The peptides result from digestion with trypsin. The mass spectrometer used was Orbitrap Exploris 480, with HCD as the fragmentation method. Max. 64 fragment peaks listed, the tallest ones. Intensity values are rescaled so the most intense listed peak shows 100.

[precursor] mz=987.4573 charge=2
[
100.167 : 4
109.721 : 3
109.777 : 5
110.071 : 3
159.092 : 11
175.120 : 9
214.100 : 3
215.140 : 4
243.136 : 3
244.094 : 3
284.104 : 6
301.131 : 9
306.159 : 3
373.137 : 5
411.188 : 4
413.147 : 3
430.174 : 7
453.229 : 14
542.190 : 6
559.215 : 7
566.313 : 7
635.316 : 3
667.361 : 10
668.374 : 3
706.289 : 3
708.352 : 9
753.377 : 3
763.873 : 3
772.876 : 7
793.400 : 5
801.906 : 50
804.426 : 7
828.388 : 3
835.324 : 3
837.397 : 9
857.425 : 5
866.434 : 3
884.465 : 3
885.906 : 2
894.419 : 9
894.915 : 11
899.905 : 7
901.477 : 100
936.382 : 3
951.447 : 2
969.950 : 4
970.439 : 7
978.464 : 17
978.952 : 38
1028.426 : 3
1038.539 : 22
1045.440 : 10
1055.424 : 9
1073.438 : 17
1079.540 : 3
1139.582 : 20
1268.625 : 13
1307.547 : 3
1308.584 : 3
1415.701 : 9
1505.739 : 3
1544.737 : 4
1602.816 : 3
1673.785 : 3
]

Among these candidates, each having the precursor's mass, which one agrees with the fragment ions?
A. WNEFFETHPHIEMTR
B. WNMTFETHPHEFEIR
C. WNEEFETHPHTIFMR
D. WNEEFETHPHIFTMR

(C)

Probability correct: 99%
Peak identities: immonium H 110.07 | immonium W 159.09 | y1 175.12 | internal TI 215.14 | internal NE 244.09 | b2-NH3 284.10 | b2 301.13 | y2 306.16 | internal NEE 373.14 | b3-NH3 413.15 | b3 430.17 | y3 453.23 | b4-NH3 542.19 | b4 559.22 | y4 566.31 | y5 667.36 | b5 706.29 | y11²⁺ 708.35 | y12-H2O²⁺ 763.87 | y12²⁺ 772.88 | y6 804.43 | y13-H2O²⁺ 828.39 | b6 835.32 | y13²⁺ 837.40 | y14-NH3²⁺ 885.91 | y14²⁺ 894.42 | y14²⁺ 13C 894.92 | y7 901.48 | b7 936.38 | precursor-H2O²⁺ 978.46 | precursor-NH3²⁺ 978.95 | y8 1038.54 | a8 1045.44 | b8-H2O 1055.42 | b8 1073.44 | y9 1139.58 | y10 1268.63 | b10 1307.55 | y11 1415.70 | y12 1544.74 | y13 1673.79